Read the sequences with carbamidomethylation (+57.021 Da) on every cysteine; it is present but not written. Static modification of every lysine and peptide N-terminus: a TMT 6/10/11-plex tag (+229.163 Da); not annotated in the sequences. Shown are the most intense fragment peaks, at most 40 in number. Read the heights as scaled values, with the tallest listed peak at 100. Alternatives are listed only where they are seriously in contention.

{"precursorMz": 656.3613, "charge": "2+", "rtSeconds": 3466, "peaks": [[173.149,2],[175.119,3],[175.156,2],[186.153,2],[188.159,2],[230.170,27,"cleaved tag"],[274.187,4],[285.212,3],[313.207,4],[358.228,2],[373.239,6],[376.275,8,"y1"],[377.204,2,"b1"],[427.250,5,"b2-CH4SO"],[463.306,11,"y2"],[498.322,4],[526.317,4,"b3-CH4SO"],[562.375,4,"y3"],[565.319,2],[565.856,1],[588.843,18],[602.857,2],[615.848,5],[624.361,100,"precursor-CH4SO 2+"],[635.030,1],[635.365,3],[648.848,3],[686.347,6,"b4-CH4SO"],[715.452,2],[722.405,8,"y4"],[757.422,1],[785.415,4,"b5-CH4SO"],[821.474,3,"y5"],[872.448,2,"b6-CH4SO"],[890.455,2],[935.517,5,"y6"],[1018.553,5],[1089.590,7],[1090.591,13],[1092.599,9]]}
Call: M(ox)NVCVSK (highly likely, 90%)
Mods: oxidation on M1 | Molecular formula: C49[13C]8H100N12[15N]2O16S2 | Share of listed intensity explained: 64% | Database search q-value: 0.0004 | Protein's organism: Mus musculus | Residues whose order the peaks leave open: none

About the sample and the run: The origin of the sample is Mus musculus. Recorded for this sample: material: primary lung fibroblasts; tmt channels: control, hypoosmotic, hyperosmotic, low temperature, high temperature (duplicates) mixed in one run. Proteolysis: trypsin. Mass spectrometer: Q Exactive. Fragmentation method: HCD.